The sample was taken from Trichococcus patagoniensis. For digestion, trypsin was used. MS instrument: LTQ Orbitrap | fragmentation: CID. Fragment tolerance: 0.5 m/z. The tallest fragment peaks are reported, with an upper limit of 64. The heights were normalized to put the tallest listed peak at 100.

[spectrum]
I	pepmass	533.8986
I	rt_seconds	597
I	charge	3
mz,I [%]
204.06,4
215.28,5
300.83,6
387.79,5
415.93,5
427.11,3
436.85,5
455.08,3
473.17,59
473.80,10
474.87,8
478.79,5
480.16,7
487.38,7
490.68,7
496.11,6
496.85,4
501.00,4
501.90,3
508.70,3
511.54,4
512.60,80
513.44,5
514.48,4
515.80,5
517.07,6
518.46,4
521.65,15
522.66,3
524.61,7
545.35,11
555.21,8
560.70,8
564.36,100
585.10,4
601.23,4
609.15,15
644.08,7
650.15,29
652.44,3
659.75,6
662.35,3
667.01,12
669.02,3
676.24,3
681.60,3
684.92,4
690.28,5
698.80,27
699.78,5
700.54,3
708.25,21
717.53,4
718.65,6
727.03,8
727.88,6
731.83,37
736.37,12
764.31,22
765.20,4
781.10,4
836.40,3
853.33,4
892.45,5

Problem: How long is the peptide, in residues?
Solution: A total of 14 residues.

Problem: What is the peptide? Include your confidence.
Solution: HM[Dioxidation]GDAGYKVEM[Oxidation]EGK
Certainty: 90%

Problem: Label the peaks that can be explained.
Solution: y(2) (204.06), y(4) (480.16), y(5) (609.15), y(6) (708.25), y(7) (836.40), y(10)++ (564.36), y(12)++ (650.15), y(13)++ (731.83), b(4) (473.17), b(6) (601.23), b(7) (764.31), b(8) (892.45), b(10)++ (560.70), b(12)++ (698.80), b(7) isotope (765.20)

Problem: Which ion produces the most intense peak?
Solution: The peak at m/z 564.36 is the ion y(10)++, which here means the last 10 residues (AGYKVEMEGK), charge 2+.

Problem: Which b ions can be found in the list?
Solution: b4, b6, b7, b8, b10 and b12.